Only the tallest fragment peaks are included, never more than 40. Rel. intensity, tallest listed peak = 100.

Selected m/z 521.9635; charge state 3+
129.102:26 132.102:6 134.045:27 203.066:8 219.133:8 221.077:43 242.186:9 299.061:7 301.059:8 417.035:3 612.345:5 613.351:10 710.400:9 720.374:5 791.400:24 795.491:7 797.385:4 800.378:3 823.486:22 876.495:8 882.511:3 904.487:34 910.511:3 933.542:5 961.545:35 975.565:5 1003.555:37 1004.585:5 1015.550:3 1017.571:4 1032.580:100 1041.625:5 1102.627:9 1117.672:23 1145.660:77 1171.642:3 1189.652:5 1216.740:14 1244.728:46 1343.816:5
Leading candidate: KLPSVEGLHAIVVSD
Confidence: firm
Modifications: none | Theoretical neutral mass: 1562.8668 Da | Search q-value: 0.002 | Protein match: Ragulator complex protein LAMTOR3 (LAMTOR3, Q9UHA4) | Location: 12-26 | Organism: Homo sapiens | Precursor neutral mass: 1562.869 Da | Residues the ladder does not order: K1-L2, P3-H9
Matched peaks: 1032.580 b10, 1145.660 b11, 1244.728 b12, 221.077 y2, 961.545 b9, 134.045 y1, 1117.672 a11, 1216.740 a12, 242.186 b2, 203.066 y2-18, 1004.585 a10, 1343.816 b13, 1015.550 b10-17

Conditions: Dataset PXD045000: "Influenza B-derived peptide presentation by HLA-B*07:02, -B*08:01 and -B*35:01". The sample under study is from Homo sapiens. The sample: strain: C1R.B*07:02; material: B-lymphoblastoid cells; genotype: transfected with HLA-B*07:02; treatment: uninfected; extract: HLA class I peptides immunopurified with W6/32 antibody; fraction: pool 3. Digestion enzyme: none used. Data were collected on Q Exactive.